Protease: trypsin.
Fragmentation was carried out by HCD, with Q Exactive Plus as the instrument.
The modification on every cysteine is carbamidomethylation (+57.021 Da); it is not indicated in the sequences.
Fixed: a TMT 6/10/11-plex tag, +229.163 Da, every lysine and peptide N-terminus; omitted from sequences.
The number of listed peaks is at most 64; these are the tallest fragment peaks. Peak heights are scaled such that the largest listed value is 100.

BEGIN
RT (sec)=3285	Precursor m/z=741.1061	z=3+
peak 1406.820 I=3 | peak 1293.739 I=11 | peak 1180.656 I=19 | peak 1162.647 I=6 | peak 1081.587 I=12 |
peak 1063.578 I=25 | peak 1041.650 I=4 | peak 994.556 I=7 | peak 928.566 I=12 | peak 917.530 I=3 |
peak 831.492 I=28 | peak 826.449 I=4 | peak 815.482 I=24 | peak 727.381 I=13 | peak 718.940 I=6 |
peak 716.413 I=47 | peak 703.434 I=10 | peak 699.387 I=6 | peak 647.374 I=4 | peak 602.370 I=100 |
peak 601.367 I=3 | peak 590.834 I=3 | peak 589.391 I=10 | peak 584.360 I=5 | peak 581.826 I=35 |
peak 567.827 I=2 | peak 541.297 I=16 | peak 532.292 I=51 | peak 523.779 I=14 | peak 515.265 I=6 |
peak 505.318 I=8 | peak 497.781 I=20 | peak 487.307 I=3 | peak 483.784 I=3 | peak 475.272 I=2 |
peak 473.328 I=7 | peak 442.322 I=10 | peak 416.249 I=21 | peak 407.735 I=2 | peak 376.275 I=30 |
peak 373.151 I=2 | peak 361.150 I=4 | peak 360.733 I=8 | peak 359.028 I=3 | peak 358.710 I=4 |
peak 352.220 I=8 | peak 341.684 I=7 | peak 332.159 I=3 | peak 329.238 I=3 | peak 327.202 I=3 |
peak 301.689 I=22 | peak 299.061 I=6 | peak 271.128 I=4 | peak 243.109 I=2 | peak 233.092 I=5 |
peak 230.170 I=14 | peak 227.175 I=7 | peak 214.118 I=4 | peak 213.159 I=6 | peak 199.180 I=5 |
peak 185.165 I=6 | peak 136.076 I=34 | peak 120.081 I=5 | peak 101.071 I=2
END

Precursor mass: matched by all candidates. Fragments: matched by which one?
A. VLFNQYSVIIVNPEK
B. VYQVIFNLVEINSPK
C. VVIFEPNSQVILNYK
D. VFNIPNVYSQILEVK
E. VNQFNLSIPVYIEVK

A. Matching the b and y ions to the spectrum gives 19 for A, 3 for B, 2 for C, 3 for D and 2 for E.

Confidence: confident, 99%
Interpreted peaks: y3 at 602.37 | y4 at 716.41 | imm(Y) at 136.08 | y1 at 376.28 | b5 at 831.49 | b7-H2O at 1063.58 | y5 at 815.48 | y3(2+) at 301.69 | b8 at 1180.66 | intact tag at 230.17 | y6 at 928.57 | b7 at 1081.59 | b9 at 1293.74 | b2 at 442.32 | b3 at 589.39 | b4 at 703.43 | y2 at 505.32 | b6 at 994.56 | int. II at 227.18 | y4-NH3 at 699.39 | b8-H2O at 1162.65 | int. VI at 213.16 | int. VI-CO at 185.17 | imm(F) at 120.08 | int. II-CO at 199.18 | y3-H2O at 584.36 | y7 at 1041.65 | y4(2+) at 358.71 | int. VN at 214.12 | b1 at 329.24 | int. IVN at 327.20 | y2-H2O at 487.31 | b10 at 1406.82 | int. NQ at 243.11 | imm(Q) at 101.07